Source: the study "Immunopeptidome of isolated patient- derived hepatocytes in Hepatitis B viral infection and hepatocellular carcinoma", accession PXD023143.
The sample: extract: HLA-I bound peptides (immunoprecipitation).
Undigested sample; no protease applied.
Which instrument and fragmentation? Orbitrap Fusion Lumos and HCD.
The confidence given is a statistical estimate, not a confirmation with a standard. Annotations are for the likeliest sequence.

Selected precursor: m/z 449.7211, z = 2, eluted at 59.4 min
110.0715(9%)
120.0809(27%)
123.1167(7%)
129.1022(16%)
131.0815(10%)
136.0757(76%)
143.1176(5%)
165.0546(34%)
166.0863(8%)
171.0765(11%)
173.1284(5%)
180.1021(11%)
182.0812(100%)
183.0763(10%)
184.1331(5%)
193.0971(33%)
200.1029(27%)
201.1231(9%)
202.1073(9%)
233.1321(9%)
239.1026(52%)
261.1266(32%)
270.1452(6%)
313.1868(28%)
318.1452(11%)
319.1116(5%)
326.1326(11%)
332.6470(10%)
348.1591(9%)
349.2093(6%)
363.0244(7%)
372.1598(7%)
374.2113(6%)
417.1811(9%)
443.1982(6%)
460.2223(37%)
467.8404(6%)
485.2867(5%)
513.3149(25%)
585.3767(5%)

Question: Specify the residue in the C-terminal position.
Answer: Y, that is, tyrosine.

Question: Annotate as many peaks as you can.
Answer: 136.0757 -> immonium Y, 173.1284 -> int IS-28, 182.0812 -> y1, 183.0763 -> b2-17, 200.1029 -> b2, 201.1231 -> int IS, 233.1321 -> int LM(ox)-28, 239.1026 -> y2, 261.1266 -> int LM(ox), 313.1868 -> b3, 326.1326 -> y3, 348.1591 -> int M(ox)IS, 374.2113 -> int LM(ox)I, 443.1982 -> b4-17, 460.2223 -> b4

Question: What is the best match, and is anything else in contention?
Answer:
1. AQLM(ox)ISGY | 0.99

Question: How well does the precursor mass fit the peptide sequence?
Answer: The m/z should be 449.7206 in theory, so the error is +1.2 ppm.

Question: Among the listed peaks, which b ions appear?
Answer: b2, b3 and b4.

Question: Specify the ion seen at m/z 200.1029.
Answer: m/z 200.1029 is labelled b2, which refers to the first 2 residues (AQ), charge 1+.